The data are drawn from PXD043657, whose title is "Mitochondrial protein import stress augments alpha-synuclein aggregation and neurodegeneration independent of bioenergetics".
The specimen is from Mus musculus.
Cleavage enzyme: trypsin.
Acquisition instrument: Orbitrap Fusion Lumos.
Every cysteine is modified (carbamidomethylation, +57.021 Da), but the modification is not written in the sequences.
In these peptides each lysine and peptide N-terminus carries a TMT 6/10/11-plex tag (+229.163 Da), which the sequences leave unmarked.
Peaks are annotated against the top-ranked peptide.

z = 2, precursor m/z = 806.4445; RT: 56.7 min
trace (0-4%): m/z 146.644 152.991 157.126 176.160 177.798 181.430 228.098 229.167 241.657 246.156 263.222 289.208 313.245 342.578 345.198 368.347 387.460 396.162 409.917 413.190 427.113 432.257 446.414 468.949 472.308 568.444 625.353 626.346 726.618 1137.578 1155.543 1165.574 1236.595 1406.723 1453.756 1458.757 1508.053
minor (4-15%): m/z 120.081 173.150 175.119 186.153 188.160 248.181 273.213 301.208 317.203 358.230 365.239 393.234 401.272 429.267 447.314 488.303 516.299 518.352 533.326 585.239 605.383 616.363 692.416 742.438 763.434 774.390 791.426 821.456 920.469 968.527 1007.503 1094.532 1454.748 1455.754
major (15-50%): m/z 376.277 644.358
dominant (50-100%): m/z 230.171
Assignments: {"120.081": "imm F", "230.171": "whole tag", "273.213": "a1", "301.208": "b1", "358.230": "b2", "376.277": "y1", "401.272": "a3", "429.267": "b3", "447.314": "y2", "488.303": "a4", "516.299": "b4", "518.352": "y3", "605.383": "y4", "616.363": "a5", "626.346": "b5-H2O", "644.358": "b5", "692.416": "y5", "763.434": "a6", "791.426": "b6", "821.456": "y6", "920.469": "b7", "968.527": "y7", "1007.503": "b8", "1094.532": "b9", "1137.578": "a10", "1165.574": "b10"}
Suggested sequence: AGASQFESSAAK, 99%
Modifications: only the fixed ones
Elemental formula: C64[13C]8H116N16[15N]2O23
Intensity explained: 63%
Backbone bonds with an ion: 11 of 11
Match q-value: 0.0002
From protein: Vesicle-associated membrane protein 1 (Vamp1, Q62442)
Residues: 74-85